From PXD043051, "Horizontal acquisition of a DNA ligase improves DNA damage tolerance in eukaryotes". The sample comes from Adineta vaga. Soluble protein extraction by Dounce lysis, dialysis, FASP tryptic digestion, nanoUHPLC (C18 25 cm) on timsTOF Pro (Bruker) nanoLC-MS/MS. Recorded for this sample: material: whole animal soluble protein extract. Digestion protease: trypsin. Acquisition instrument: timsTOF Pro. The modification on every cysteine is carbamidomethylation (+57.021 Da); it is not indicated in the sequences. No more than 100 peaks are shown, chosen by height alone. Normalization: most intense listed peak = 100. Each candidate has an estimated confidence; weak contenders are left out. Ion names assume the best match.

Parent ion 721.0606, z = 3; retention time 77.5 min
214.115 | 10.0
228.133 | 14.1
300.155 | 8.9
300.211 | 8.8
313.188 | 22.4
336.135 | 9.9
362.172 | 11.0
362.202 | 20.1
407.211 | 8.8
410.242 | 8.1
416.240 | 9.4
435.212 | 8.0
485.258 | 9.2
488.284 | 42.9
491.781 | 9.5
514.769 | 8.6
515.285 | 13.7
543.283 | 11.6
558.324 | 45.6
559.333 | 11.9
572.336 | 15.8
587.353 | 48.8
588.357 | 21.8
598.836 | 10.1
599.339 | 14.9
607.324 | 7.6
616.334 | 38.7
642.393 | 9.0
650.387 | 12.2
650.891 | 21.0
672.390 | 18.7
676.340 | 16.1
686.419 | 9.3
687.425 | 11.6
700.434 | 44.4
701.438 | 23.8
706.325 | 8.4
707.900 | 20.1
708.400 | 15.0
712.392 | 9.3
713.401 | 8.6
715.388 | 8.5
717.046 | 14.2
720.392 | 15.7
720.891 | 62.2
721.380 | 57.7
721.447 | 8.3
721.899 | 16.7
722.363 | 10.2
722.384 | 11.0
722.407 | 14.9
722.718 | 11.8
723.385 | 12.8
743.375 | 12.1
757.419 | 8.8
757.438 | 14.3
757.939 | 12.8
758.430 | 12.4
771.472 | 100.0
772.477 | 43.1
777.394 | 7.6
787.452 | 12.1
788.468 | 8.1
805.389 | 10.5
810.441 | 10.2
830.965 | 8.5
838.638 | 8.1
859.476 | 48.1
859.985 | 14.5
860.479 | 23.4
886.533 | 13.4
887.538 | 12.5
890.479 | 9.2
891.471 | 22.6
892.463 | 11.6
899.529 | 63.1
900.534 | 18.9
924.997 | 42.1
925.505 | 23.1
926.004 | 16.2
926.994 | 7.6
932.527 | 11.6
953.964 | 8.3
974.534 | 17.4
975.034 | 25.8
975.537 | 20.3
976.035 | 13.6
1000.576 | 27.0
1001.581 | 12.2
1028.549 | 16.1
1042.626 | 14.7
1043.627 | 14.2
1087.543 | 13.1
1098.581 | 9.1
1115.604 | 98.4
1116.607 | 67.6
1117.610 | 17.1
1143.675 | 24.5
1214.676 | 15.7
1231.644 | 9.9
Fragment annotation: b2 214.115 | b3 313.188 | internal MGF 336.135 | internal FVD 362.172 | y4 362.202 | y6 558.324 | y12^2+ 572.336 | y14^2+ 650.387 | y7 686.419 | y15^2+ 707.900 | y15^2+ isotope 708.400 | precursor-NH3^3+ 715.388 | y16^2+ 757.438 | y16^2+ isotope 757.939 | y8 787.452 | y17^2+ 830.965 | y18^2+ 859.476 | y18^2+ isotope 859.985 | y18^2+ 2nd isotope 860.479 | y9 886.533 | y9 isotope 887.538 | b18-H2O^2+ 891.471 | y19^2+ 924.997 | y19^2+ isotope 925.505 | y19^2+ 2nd isotope 926.004 | y20^2+ 974.534 | y20^2+ isotope 975.034 | y20^2+ 2nd isotope 975.537 | y20^2+ 3rd isotope 976.035 | y11 1042.626 | y11 isotope 1043.627 | y12 1143.675
Peptide: NVVMGFVDGVTGVVTKPVSGAK
Est. probability: 0.99
Other candidates: none
Modified residues: none
Calculated mass: 2160.1613 Da
Mass error: -0.6 ppm
Explained intensity: 30%
Bonds covered: 14 of 21
Order not fixed by the main ion series: N1-V2, G9-V10, G12-V13, P17-V18, S19-K22